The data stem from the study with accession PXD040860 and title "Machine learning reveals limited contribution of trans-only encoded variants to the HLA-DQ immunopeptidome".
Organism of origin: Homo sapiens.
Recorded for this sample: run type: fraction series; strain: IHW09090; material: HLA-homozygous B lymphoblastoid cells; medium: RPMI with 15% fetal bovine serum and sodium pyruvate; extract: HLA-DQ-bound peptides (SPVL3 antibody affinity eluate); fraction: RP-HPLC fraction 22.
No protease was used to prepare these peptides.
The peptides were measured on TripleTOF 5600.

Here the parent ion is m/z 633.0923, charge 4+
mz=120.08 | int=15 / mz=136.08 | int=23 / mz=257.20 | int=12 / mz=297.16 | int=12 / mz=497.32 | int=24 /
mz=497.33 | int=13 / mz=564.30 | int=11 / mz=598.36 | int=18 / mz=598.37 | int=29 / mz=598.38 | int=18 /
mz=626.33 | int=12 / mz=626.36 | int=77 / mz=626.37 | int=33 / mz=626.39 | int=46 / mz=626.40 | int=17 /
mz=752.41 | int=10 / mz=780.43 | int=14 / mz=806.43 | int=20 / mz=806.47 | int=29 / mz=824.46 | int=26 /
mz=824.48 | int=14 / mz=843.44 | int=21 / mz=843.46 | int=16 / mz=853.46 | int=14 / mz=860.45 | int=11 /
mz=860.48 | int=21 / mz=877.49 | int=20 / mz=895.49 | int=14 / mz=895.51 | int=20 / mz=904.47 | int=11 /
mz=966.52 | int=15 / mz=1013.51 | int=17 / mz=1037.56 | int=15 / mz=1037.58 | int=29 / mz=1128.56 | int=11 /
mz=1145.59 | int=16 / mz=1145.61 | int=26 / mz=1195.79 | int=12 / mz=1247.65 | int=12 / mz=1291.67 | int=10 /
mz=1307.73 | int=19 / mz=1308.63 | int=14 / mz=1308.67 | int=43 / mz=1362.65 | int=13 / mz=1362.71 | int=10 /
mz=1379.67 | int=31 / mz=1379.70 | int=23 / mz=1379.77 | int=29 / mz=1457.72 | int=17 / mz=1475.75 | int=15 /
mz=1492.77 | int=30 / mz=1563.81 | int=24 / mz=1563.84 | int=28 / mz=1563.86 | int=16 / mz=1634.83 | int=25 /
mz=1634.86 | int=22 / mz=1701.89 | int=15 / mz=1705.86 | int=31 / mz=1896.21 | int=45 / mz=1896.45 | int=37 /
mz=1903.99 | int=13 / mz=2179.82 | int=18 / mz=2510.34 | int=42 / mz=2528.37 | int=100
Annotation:
- 136.08: immonium Y
- 497.32: b4
- 564.30: y10-H2O²⁺
- 626.36: b5
- 824.46: b7
- 843.44: y7-NH3
- 853.46: y16²⁺
- 860.45: y7
- 877.49: b8-H2O
- 895.49: b8
- 966.52: b9
- 1037.58: b10
- 1128.56: y10-NH3
- 1145.59: y10
- 1308.67: y11
- 1362.65: y12-NH3
- 1379.70: y12
- 1475.75: y13-NH3
- 1492.77: y13
- 1563.81: y14
- 1634.86: y15
- 1705.86: y16
- 1903.99: y18
Proposed peptide: RIINEPTAAAIAYGLDKREGEKN
Probability correct: 90%
Modified residues: none
Formula: C109H181N33O36
Monoisotopic mass: 2528.3347 Da
Bond coverage: 10 of 22
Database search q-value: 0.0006
Protein: Endoplasmic reticulum chaperone BiP (HSPA5, P11021)
Location: 197-219
Precursor neutral mass: 2528.340 Da